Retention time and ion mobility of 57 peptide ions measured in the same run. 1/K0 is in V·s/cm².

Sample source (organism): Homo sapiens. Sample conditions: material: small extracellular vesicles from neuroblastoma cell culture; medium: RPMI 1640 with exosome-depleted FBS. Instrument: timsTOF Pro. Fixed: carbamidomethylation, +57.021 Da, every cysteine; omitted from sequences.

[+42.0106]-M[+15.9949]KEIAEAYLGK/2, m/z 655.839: 25.2 min, 1/K0 0.979
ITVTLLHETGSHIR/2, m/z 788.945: 23.1 min, 1/K0 1.095
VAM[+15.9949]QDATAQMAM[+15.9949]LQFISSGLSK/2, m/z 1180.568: 52.1 min, 1/K0 1.261
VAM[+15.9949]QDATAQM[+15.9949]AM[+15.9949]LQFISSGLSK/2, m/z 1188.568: 37.7 min, 1/K0 1.258
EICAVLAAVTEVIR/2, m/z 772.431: 56.4 min, 1/K0 1.111
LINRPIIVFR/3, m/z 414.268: 31.0 min, 1/K0 0.782
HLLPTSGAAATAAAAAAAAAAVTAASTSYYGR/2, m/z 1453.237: 53.7 min, 1/K0 1.384
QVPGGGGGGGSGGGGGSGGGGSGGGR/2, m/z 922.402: 9.1 min, 1/K0 1.027
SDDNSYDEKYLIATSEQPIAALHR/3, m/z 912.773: 36.8 min, 1/K0 1.095
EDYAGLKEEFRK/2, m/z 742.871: 18.3 min, 1/K0 1.009
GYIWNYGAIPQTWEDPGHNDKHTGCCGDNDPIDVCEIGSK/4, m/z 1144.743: 41.5 min, 1/K0 0.953
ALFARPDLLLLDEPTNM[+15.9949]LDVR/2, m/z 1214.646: 49.6 min, 1/K0 1.287
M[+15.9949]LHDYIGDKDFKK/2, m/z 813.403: 14.7 min, 1/K0 1.051
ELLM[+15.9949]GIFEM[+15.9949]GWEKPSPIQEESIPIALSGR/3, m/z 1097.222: 53.0 min, 1/K0 1.075
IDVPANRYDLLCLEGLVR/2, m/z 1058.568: 47.6 min, 1/K0 1.199
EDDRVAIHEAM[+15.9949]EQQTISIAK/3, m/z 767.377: 22.9 min, 1/K0 0.901
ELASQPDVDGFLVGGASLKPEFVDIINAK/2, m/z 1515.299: 53.6 min, 1/K0 1.408
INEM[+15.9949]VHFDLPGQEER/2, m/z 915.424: 29.4 min, 1/K0 1.070
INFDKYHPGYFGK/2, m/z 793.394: 24.8 min, 1/K0 1.054
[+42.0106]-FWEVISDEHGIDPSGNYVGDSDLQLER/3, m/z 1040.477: 54.8 min, 1/K0 1.018
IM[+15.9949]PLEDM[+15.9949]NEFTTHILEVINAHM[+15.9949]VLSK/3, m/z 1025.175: 50.7 min, 1/K0 1.196
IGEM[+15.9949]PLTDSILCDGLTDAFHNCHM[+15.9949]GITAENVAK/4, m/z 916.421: 44.3 min, 1/K0 1.048
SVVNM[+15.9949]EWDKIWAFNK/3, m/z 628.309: 42.9 min, 1/K0 0.858
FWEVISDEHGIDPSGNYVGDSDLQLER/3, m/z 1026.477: 44.0 min, 1/K0 1.029
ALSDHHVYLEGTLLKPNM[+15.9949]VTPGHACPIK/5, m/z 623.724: 27.9 min, 1/K0 0.928
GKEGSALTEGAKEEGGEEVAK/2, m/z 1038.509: 12.5 min, 1/K0 1.161
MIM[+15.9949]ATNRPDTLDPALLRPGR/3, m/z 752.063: 29.3 min, 1/K0 0.991
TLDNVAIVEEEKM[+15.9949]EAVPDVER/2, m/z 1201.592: 32.4 min, 1/K0 1.297
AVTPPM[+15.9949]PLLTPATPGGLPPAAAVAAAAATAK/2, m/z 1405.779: 50.1 min, 1/K0 1.408
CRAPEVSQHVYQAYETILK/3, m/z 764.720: 33.6 min, 1/K0 0.957
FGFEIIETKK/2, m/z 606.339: 31.3 min, 1/K0 0.941
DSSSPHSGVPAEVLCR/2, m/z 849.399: 21.9 min, 1/K0 1.048
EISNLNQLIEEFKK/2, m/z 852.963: 43.9 min, 1/K0 1.104
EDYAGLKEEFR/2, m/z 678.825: 23.2 min, 1/K0 0.989
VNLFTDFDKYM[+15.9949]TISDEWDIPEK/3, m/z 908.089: 50.4 min, 1/K0 0.984
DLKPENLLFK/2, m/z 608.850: 35.0 min, 1/K0 0.953
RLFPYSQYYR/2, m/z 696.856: 26.5 min, 1/K0 0.983
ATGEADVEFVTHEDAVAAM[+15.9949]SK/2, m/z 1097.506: 28.2 min, 1/K0 1.246
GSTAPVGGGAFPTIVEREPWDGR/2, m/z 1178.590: 38.6 min, 1/K0 1.272
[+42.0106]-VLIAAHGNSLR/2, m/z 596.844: 29.2 min, 1/K0 0.949
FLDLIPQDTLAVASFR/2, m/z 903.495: 54.9 min, 1/K0 1.104
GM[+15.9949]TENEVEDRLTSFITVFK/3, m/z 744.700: 51.1 min, 1/K0 0.930
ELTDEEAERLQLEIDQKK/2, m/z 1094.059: 28.6 min, 1/K0 1.207
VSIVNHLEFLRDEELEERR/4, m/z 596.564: 33.1 min, 1/K0 0.850
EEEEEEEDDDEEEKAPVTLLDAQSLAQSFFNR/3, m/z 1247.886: 55.8 min, 1/K0 1.118
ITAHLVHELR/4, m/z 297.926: 15.0 min, 1/K0 0.684
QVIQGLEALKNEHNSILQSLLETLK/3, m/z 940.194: 54.8 min, 1/K0 1.127
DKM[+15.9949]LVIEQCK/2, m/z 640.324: 14.2 min, 1/K0 0.921
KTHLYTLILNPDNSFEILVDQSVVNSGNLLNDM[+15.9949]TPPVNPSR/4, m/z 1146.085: 56.7 min, 1/K0 1.002
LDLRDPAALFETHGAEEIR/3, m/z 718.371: 40.2 min, 1/K0 0.969
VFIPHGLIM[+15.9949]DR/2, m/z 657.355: 29.4 min, 1/K0 0.962
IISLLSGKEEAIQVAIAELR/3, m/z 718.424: 51.9 min, 1/K0 1.012
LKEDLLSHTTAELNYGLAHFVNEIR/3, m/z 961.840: 51.4 min, 1/K0 1.071
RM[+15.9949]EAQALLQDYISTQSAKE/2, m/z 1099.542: 33.4 min, 1/K0 1.211
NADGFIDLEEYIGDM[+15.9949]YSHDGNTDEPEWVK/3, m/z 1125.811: 51.0 min, 1/K0 1.071
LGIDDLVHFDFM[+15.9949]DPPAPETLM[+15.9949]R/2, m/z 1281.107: 52.6 min, 1/K0 1.283
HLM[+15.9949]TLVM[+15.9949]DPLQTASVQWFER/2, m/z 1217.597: 46.3 min, 1/K0 1.265